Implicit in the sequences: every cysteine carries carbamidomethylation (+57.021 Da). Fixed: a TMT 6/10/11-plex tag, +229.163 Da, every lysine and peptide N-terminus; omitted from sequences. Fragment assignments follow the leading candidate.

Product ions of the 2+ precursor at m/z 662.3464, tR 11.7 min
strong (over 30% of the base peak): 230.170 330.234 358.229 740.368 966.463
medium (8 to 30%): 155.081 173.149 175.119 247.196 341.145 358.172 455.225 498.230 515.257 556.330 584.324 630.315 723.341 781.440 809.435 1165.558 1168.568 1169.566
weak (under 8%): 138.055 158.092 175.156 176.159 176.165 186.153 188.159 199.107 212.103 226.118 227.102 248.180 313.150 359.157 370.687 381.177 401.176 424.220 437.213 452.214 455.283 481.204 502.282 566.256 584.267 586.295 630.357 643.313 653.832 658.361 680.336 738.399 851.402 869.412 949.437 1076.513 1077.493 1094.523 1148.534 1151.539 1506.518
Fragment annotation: y1 175.119 | y5 515.257 | y6 586.295 | y7 643.313 | y8 740.368 | y8²⁺ 370.687 | y9 869.412 | y10 966.463 | b1 358.229 | b2 455.283 | b3 584.324 | b5 738.399 | b6 809.435 | y1-NH3 158.092 | y4-NH3 401.176 | y5-NH3 498.230 | y8-NH3 723.341 | y9-H2O 851.402 | y10-NH3 949.437 | a1 330.234 | a3 556.330 | a6 781.440 | p-NH3²⁺ 653.832 | int. PG 155.081 | int. PE-CO 199.107 | int. PGG 212.103 | int. PGA 226.118 | int. PE 227.102 | int. PGGE 341.145 | int. PEPG 381.177 | int. PGAPGG 437.213 | int. PEPGA 452.214 | tag ion 230.170
Rank 1: QPEPGAPGGER, 0.99
PTMs: only the fixed ones; Calculated mass: 1322.6782 Da; Precursor mass error: +0.1 ppm; Explained intensity: 75%; Cleavages seen: 7 of 10; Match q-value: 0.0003; From protein: Proton myo-inositol cotransporter (Slc2a13, Q921A2); Protein positions: 27-37; Species: Rattus norvegicus; Neutral mass: 1322.678 Da; Order not fixed by the main ion series: P7-E10

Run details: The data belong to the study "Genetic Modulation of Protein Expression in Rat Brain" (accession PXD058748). The biological material was derived from Rattus norvegicus. Sample details: material: whole brain. Peptides were produced with trypsin as the protease. The measurements used Orbitrap Fusion as the mass spectrometer and HCD for fragmentation.